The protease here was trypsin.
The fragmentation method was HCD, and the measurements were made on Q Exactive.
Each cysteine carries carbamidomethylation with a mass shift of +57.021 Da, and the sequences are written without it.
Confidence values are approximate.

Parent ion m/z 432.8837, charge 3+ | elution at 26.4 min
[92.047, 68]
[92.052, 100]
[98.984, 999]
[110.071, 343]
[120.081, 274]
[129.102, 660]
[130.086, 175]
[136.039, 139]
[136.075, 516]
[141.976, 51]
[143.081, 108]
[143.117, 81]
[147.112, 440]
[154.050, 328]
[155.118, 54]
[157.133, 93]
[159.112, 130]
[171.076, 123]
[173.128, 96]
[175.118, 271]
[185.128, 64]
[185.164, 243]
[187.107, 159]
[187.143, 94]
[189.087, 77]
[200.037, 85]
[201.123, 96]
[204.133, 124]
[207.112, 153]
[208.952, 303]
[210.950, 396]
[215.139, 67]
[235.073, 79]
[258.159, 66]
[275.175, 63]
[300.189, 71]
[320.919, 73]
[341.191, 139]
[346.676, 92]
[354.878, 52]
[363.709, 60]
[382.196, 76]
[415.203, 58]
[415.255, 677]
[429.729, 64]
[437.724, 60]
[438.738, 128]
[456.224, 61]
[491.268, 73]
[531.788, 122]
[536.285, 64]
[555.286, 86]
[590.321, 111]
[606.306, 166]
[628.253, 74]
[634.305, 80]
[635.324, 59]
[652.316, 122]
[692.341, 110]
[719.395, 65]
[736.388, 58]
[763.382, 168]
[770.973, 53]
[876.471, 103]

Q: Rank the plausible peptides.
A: SM(+15.99)SVIAHVDHGK
Match confidence: 99%

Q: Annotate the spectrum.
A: 110.071 imm. H, 129.102 y1-H2O, 130.086 y1-NH3, 147.112 y1, 171.076 b2-CH4SO, 187.107 y2-NH3, 204.133 y2, 235.073 b2, 300.189 SVI internal, 341.191 y3, 346.676 y6++, 382.196 y7++, 429.729 y8-H2O++, 438.738 y8++, 456.224 y4, 531.788 y10++, 555.286 y5, 692.341 y6, 763.382 y7, 876.471 y8

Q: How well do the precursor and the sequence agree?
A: m/z (calc) = 432.8837; error = 0.0 ppm.

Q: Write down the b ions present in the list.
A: b2.

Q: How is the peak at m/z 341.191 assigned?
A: At m/z 341.191: y3, corresponding to the last 3 residues (HGK), charge 1+.

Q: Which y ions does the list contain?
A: y1, y2, y3, y4, y5, y6, y7, y8 and y10.